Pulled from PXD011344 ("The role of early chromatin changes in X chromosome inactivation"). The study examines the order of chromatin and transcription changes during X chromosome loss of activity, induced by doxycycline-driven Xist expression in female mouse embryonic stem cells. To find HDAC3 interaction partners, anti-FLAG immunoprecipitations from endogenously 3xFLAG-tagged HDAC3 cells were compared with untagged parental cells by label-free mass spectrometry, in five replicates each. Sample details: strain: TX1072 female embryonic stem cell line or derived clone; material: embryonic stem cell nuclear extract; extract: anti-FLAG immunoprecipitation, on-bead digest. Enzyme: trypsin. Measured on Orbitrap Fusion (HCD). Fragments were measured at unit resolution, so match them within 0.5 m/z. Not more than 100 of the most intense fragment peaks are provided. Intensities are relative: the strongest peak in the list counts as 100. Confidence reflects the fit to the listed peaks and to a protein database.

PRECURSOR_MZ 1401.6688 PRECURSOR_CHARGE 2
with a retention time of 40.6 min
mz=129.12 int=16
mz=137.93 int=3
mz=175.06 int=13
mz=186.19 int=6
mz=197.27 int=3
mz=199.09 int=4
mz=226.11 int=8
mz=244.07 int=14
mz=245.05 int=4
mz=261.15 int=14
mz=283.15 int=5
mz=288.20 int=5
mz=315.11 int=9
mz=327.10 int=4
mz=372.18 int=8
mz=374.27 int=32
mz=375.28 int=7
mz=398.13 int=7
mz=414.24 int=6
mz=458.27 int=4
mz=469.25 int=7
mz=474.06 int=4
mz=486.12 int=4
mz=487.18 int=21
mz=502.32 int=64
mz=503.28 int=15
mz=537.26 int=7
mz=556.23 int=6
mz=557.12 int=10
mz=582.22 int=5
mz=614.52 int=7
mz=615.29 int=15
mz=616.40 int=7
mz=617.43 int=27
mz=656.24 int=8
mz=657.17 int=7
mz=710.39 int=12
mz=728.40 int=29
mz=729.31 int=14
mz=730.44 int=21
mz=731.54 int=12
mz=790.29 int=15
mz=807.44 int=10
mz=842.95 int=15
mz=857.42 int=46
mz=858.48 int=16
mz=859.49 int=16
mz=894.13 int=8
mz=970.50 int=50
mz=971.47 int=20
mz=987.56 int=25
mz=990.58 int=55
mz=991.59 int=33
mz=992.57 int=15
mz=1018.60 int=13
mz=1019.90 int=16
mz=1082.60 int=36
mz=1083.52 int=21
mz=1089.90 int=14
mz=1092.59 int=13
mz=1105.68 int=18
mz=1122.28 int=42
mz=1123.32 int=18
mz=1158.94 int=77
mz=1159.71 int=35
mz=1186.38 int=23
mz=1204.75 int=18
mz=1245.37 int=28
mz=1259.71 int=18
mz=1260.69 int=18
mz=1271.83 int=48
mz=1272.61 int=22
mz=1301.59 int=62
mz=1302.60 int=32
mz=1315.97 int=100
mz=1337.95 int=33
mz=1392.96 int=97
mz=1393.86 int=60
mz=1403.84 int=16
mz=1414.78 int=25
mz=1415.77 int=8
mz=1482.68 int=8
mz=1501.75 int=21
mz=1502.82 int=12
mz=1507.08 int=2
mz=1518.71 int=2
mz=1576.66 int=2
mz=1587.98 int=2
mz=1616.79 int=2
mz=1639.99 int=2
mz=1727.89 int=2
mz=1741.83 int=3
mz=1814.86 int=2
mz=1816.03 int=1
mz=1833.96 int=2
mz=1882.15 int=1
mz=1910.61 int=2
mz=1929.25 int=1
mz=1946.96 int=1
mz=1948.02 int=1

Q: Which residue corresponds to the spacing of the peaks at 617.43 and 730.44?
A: The observed gap, 113.01, agrees with the residue mass of leucine or isoleucine (L/I), 113.08.

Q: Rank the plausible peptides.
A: GDAAGDKLELSEDSPNSEQELDKIGGK, probability 0.99

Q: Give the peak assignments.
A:
mz,ion
261.15,y3
374.27,y4
502.32,y5
617.43,y6
730.44,y7
859.49,y8
987.56,y9
1414.78,y13
1501.75,y14
1616.79,y15
1158.94,y21^2+
1315.97,y25^2+
244.07,b3
315.11,b4
372.18,b5
487.18,b6
615.29,b7
728.40,b8
857.42,b9
970.50,b10
1301.59,b13
1271.83,b24^2+
129.12,y1-H2O
186.19,y2-H2O
1727.89,y16-H2O
1814.86,y17-H2O
226.11,b3-H2O
469.25,b6-H2O
710.39,b8-H2O
1392.96,parent-H2O^2+
375.28,y4 isotope
503.28,y5 isotope
616.40,b7 isotope
729.31,b8 isotope
731.54,y7 isotope
858.48,b9 isotope
971.47,b10 isotope
1302.60,b13 isotope
1415.77,y13 isotope
1502.82,y14 isotope
1816.03,y17-H2O isotope

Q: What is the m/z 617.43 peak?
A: The peak at m/z 617.43 is y6: the last 6 residues (DKIGGK), charge 1+.